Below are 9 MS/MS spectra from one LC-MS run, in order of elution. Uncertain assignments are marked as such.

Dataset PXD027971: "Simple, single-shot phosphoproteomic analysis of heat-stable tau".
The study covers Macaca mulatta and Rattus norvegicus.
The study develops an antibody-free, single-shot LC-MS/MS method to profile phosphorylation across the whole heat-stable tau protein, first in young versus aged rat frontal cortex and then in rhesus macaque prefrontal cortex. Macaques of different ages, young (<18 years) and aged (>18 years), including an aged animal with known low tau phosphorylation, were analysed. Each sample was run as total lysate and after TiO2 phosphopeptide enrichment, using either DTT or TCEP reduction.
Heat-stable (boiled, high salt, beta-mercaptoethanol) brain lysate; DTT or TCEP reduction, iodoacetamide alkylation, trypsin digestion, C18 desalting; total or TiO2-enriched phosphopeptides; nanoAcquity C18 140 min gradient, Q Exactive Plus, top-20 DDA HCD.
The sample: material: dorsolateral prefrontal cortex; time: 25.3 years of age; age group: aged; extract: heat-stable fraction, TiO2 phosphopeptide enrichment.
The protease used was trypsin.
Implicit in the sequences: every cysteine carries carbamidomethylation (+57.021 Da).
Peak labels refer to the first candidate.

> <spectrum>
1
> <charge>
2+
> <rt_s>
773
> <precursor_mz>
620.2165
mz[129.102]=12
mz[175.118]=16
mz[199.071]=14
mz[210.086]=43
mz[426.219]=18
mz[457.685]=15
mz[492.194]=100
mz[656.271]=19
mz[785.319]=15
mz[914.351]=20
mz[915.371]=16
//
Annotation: {"175.118": "y1 +R", "426.219": "y3 +HN", "656.271": "y5 +DD", "785.319": "y6 +E", "914.351": "y7 +E", "457.685": "y7++", "492.194": "y8-H3PO4++"}
Proposed sequence: ASS[Phospho]EEDDHNR (confidence 90%) / AS[Phospho]SEEDDHNR (confidence 5%)
Modified residues: phosphorylation on S3; Formula: C43H67N16O25P

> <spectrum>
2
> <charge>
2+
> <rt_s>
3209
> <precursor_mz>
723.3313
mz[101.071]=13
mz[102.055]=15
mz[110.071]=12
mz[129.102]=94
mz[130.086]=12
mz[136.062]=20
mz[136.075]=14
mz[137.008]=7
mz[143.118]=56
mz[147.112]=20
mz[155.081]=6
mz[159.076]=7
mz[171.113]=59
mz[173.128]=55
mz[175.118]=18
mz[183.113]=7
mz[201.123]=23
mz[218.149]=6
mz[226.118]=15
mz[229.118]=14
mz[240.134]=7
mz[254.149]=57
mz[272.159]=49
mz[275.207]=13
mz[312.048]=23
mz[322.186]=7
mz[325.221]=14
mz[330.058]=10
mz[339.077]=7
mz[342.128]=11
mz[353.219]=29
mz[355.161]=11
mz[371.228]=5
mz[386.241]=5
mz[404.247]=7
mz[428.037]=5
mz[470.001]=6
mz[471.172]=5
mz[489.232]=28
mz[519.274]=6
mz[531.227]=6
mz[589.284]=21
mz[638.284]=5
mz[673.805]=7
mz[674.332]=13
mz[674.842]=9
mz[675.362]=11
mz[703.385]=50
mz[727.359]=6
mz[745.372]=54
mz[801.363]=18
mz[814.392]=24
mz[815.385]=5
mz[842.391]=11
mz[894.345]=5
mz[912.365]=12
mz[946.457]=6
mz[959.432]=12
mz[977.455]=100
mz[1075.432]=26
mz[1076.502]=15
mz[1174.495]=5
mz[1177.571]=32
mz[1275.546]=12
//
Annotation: {"147.112": "y1 +K", "275.207": "y2 +K", "404.247": "y3 +E", "519.274": "y4 +D", "745.372": "y6 +PE", "912.365": "y7 +S[Phospho]", "1075.432": "y8 +Y", "1174.495": "y9 +V", "1275.546": "y10 +T", "638.284": "y10++", "171.113": "b2 +AV", "272.159": "b3 +T", "371.228": "b4 +V", "129.102": "y1-H2O", "130.086": "y1-NH3", "386.241": "y3-H2O", "727.359": "y6-H2O", "814.392": "y7-H3PO4", "977.455": "y8-H3PO4", "489.232": "y8-H3PO4++", "1177.571": "y10-H3PO4", "589.284": "y10-H3PO4++", "254.149": "b3-H2O", "353.219": "b4-H2O", "143.118": "a2", "674.332": "p-H3PO4++", "173.128": "internal VT-CO", "183.113": "internal VT-H2O", "201.123": "internal VT", "342.128": "internal PED", "471.172": "internal PEDE", "102.055": "immonium E", "136.075": "immonium Y"}
Proposed sequence: AVTVYS[Phospho]PEDEKK (confidence 99%)
Modified residues: phosphorylation on S6; Formula: C60H97N14O25P; Organism: Macaca mulatta

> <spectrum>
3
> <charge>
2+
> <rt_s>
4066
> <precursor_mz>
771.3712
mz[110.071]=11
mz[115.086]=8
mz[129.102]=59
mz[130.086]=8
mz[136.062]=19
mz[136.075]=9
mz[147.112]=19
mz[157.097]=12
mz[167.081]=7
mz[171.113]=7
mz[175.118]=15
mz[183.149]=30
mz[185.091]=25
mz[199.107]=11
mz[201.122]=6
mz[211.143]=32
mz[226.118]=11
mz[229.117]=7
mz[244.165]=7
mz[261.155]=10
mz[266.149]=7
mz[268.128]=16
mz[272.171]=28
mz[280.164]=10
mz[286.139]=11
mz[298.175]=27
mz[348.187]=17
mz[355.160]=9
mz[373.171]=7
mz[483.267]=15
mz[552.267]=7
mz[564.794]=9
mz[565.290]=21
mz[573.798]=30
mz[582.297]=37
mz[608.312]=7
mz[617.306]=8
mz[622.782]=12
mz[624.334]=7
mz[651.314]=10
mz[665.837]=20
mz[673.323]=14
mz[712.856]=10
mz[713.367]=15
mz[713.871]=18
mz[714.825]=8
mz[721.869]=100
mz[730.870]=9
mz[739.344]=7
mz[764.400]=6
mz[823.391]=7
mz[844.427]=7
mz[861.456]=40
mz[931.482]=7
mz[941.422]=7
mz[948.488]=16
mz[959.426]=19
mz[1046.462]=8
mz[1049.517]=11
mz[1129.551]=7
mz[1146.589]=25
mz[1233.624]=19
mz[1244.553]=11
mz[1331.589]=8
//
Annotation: {"147.112": "y1 +K", "261.155": "y2 +N", "348.187": "y3 +S", "582.297": "y5 +PH", "959.426": "y8 +PLS[Phospho]", "1046.462": "y9 +S", "1244.553": "y11 +PT", "622.782": "y11++", "1331.589": "y12 +S", "714.825": "y13++ +P", "211.143": "b2 +LP", "298.175": "b3 +S", "129.102": "y1-H2O", "130.086": "y1-NH3", "651.314": "y6-H3PO4", "764.400": "y7-H3PO4", "861.456": "y8-H3PO4", "941.422": "y8-H2O", "948.488": "y9-H3PO4", "1146.589": "y11-H3PO4", "573.798": "y11-H3PO4++", "1233.624": "y12-H3PO4", "617.306": "y12-H3PO4++", "665.837": "y13-H3PO4++", "280.164": "b3-H2O", "565.290": "b6-H2O", "183.149": "a2", "157.097": "internal PS-CO", "167.081": "internal PS-H2O", "171.113": "internal PT-CO", "185.091": "internal PS", "199.107": "internal PT", "268.128": "internal SPT-H2O", "286.139": "internal SPT", "373.171": "internal SPTS", "110.071": "immonium H"}
Proposed sequence: LPSPTSPLS[Phospho]PHSNK (confidence 99%)
Modified residues: phosphorylation on S9; Formula: C64H105N18O24P

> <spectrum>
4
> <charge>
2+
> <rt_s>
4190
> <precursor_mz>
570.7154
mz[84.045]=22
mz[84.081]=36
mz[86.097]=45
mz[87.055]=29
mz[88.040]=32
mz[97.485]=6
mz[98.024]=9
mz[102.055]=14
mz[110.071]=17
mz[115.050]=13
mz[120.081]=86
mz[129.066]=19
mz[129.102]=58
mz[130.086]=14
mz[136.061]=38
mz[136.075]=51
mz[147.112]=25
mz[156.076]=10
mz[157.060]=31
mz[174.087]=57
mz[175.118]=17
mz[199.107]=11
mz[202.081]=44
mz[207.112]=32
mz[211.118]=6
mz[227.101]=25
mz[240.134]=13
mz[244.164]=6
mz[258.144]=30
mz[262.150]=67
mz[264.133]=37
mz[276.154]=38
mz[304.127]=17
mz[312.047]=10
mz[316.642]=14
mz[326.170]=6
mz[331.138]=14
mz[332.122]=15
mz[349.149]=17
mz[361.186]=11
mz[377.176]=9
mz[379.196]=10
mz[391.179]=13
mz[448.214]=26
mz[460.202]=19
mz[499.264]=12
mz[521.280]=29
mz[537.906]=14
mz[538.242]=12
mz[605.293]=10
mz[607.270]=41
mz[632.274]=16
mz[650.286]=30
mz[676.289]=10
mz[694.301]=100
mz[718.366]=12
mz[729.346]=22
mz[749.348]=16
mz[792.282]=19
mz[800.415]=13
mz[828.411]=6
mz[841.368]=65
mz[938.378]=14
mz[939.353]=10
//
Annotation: {"147.112": "y1 +K", "276.154": "y2 +E", "391.179": "y3 +D", "792.282": "y6 +SFS[Phospho]", "939.353": "y7 +F", "202.081": "b2 +NS", "349.149": "b3 +F", "129.102": "y1-H2O", "130.086": "y1-NH3", "258.144": "y2-H2O", "460.202": "y4-H3PO4", "607.270": "y5-H3PO4", "694.301": "y6-H3PO4", "841.368": "y7-H3PO4", "331.138": "b3-H2O", "332.122": "b3-NH3", "87.055": "a1", "174.087": "a2", "84.045": "immonium E-H2O", "84.081": "immonium K-NH3", "88.040": "immonium D", "102.055": "immonium E", "120.081": "immonium F"}
Proposed sequence: NSFSFS[Phospho]DEK (confidence 98%)
Modified residues: phosphorylation on S6; Formula: C46H66N11O21P

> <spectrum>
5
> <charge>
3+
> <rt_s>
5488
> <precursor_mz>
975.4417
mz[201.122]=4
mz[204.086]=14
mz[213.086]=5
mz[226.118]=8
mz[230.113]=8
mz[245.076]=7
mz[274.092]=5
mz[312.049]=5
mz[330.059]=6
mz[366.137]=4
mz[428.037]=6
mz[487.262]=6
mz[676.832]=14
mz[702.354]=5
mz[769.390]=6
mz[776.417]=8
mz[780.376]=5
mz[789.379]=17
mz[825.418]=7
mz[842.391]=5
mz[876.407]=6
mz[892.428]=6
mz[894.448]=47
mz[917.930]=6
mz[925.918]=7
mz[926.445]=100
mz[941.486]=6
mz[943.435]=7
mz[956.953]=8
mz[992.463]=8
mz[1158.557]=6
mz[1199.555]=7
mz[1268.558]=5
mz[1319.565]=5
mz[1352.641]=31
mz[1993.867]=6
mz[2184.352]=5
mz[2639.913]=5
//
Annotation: {"487.262": "y4", "702.354": "y7 +GGT", "789.379": "y8 +S", "926.445": "y9 +H", "1352.641": "y13", "676.832": "y13++", "842.391": "y16++ +TTE", "956.953": "y19++ +SAA", "992.463": "y20++ +A", "230.113": "b2 +TQ", "213.086": "b2-NH3", "201.122": "internal LS"}
Proposed sequence: TQSGSS[Phospho]LSLASAATTEPESIHSGGTPSQR (confidence 25%) / TQS[Phospho]GSSLSLASAATTEPESIHSGGTPSQR (confidence 25%) / TQSGS[Phospho]SLSLASAATTEPESIHSGGTPSQR (confidence 20%) / TQSGSSLS[Phospho]LASAATTEPESIHSGGTPSQR (confidence 20%)
Organism: Macaca mulatta

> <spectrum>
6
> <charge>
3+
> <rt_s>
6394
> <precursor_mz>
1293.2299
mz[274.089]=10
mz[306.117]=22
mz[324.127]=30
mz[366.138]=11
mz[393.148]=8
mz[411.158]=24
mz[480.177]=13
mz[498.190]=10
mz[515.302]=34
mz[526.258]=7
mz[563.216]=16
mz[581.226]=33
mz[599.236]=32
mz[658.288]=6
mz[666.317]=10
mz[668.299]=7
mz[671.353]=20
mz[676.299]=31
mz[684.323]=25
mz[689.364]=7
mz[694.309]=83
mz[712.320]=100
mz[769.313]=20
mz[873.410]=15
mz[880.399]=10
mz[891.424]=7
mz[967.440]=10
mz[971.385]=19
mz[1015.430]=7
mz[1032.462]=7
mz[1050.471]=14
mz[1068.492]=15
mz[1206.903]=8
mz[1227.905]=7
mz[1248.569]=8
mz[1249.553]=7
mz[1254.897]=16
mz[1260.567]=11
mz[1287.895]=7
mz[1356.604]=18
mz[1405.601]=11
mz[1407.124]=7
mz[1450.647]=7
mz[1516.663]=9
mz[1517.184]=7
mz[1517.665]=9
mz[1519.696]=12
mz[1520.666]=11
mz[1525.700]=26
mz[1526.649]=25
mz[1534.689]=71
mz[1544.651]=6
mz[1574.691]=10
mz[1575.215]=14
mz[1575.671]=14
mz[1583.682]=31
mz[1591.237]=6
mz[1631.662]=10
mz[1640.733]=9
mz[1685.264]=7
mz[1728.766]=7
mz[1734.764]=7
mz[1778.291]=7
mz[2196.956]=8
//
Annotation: {"515.302": "y4", "971.385": "y8", "1631.662": "y14", "1015.430": "y18++", "1405.601": "y26++", "1583.682": "y30++", "324.127": "b3 +GEH", "411.158": "b4 +S", "498.190": "b5 +S", "599.236": "b6 +T", "712.320": "b7 +L", "880.399": "b9 +PA", "967.440": "b10 +S", "1068.492": "b11 +T", "1516.663": "b15", "671.353": "y6-H3PO4", "873.410": "y8-H3PO4", "1356.604": "y26-H3PO4++", "1407.124": "y27-H3PO4++", "1450.647": "y28-H3PO4++", "1526.649": "y29-NH3++", "1534.689": "y30-H3PO4++", "1574.691": "y30-H2O++", "1591.237": "y31-H3PO4++", "1685.264": "y33-H3PO4++", "1728.766": "y34-H3PO4++", "306.117": "b3-H2O", "393.148": "b4-H2O", "480.177": "b5-H2O", "581.226": "b6-H2O", "694.309": "b7-H2O", "1050.471": "b11-H2O", "684.323": "a7", "1260.567": "p-H3PO4+++", "1517.665": "b15 isotope"}
Proposed sequence: GEHSSTLPASTPSYTSGTSPTSLSSLEEDSDSS[Phospho]PSRR (confidence 60%) / GEHSSTLPASTPSYTSGTSPTSLSSLEEDS[Phospho]DSSPSRR (confidence 10%) / GEHSSTLPASTPSYTSGTSPTSLSSLEEDSDS[Phospho]SPSRR (confidence 5%)

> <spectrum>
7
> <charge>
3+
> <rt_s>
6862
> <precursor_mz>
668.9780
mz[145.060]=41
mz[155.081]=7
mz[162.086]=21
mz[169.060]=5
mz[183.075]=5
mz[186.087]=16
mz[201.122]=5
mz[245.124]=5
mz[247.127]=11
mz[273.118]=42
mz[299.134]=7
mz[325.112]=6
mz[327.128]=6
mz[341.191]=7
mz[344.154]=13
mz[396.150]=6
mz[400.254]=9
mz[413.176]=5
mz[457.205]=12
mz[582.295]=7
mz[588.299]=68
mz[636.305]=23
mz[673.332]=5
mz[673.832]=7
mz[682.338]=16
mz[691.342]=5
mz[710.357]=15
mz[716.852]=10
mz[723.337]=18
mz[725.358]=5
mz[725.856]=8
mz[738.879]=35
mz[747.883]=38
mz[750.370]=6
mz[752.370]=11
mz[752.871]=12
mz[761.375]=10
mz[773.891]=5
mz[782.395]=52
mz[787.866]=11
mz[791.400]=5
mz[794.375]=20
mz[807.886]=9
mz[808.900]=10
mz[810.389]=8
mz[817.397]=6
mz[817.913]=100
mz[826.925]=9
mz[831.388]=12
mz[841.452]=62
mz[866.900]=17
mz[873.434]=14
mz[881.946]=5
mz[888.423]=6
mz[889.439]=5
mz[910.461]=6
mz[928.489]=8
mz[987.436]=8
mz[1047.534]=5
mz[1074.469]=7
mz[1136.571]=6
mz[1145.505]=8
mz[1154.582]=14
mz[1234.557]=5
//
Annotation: {"247.127": "y2 +DL", "588.299": "y5 +PPF", "841.452": "y7 +PR", "928.489": "y8 +S", "1154.582": "y10 +PE", "787.866": "y13++ +PS[Phospho]R", "831.388": "y14++ +S", "866.900": "y15++ +A", "145.060": "b2 +SG", "273.118": "b3 +Q", "344.154": "b4 +A", "1136.571": "y10-H2O", "738.879": "y13-H3PO4++", "782.395": "y14-H3PO4++", "817.913": "y15-H3PO4++", "881.946": "y16-H3PO4++", "327.128": "b4-NH3", "413.176": "b5-H2O", "888.423": "b17-H3PO4++", "245.124": "a3", "186.087": "internal GQ", "341.191": "internal SPR", "457.205": "internal PPFD", "710.357": "internal PRPPFD"}
Proposed sequence: SGQASPS[Phospho]RPESPRPPFDL (confidence 50%) / SGQAS[Phospho]PSRPESPRPPFDL (confidence 30%) / SGQASPSRPES[Phospho]PRPPFDL (confidence 20%)

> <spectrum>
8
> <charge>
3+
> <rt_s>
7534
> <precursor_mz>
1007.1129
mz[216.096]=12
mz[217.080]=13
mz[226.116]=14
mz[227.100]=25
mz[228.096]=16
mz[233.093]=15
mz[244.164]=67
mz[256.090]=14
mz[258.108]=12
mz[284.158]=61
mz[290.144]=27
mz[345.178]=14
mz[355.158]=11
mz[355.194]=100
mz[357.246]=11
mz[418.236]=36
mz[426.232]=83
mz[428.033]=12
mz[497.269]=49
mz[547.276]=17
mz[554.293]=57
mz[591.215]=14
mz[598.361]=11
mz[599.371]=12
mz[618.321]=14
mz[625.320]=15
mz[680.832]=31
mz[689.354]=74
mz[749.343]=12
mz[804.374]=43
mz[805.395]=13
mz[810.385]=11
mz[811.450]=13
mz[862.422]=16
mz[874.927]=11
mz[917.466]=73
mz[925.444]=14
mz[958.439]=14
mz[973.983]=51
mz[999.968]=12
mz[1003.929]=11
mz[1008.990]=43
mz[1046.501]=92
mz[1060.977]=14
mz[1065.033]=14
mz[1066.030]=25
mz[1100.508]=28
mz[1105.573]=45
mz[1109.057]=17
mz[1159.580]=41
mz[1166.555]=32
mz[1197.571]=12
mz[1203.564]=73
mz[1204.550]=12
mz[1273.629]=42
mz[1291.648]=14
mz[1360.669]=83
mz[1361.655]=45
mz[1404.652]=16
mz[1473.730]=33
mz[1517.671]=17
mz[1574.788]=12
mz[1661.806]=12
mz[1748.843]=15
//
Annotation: {"290.144": "y2 +DR", "418.236": "y3 +K", "547.276": "y4 +E", "618.321": "y5 +A", "689.354": "y6 +A", "345.178": "y6++", "804.374": "y7 +D", "917.466": "y8 +L", "1046.501": "y9 +E", "1159.580": "y10 +L", "1273.629": "y11 +N", "1360.669": "y12 +S", "680.832": "y12++", "1473.730": "y13 +L", "1574.788": "y14 +T", "1661.806": "y15 +S", "1748.843": "y16 +S", "874.927": "y16++", "925.444": "y17++ +T", "973.983": "y18++ +P", "233.093": "b2 +MT", "1008.990": "y19-NH3++", "1065.033": "y20-H2O++", "216.096": "internal TN", "258.108": "internal DAA"}
Proposed sequence: MTNNEDS[Phospho]LSPTSSTLSNLELDAAEKDR isolated at M+1 (confidence 90%)
Modified residues: phosphorylation on S7; Formula: C118H197N34O54PS

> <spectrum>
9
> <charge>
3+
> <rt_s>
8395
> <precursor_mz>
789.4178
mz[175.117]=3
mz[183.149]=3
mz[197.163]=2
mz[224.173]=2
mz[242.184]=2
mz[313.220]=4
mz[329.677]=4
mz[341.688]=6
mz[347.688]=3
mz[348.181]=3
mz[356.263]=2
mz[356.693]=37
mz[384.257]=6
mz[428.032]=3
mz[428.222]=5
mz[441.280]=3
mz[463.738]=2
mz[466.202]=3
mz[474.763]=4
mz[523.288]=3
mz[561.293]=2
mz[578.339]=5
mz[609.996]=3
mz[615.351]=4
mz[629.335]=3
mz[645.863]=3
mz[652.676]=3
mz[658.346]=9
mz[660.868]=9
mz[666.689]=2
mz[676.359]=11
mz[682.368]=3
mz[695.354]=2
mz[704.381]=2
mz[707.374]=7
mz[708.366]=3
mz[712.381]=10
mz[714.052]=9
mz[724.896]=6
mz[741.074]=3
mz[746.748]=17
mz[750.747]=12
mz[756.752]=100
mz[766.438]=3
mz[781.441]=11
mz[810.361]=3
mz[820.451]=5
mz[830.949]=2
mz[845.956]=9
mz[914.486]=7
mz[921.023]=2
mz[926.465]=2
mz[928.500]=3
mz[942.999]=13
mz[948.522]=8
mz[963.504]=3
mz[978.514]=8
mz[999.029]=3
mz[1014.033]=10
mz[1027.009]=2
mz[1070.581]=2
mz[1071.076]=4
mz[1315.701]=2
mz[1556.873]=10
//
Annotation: {"175.117": "y1 +R", "810.361": "y6", "242.184": "b2 +KL", "313.220": "b3 +A", "384.257": "b4 +A", "441.280": "b5 +G", "578.339": "b6 +H", "707.374": "b7 +E", "820.451": "b8 +L", "948.522": "b9 +Q", "474.763": "b9++", "523.288": "b10++ +P", "615.351": "b12++ +LA", "1556.873": "b15 +IVD", "921.023": "b17++ +QR", "428.222": "y4-H3PO4", "712.381": "y6-H3PO4", "356.693": "y6-H3PO4++", "926.465": "y8-H3PO4", "463.738": "y8-H3PO4++", "660.868": "y12-H3PO4++", "724.896": "y13-H3PO4++", "781.441": "y14-H3PO4++", "845.956": "y15-H3PO4++", "914.486": "y16-H3PO4++", "942.999": "y17-H3PO4++", "978.514": "y18-H3PO4++", "1014.033": "y19-H3PO4++", "1070.581": "y20-H3PO4++", "224.173": "b2-H2O", "356.263": "a4", "756.752": "p-H3PO4+++", "1071.076": "y20-H3PO4++ isotope"}
Proposed sequence: KLAAGHELQPLAIVDQRPSS[Phospho]R (confidence 50%) / KLAAGHELQPLAIVDQRPS[Phospho]SR (confidence 45%)
Organism: Macaca mulatta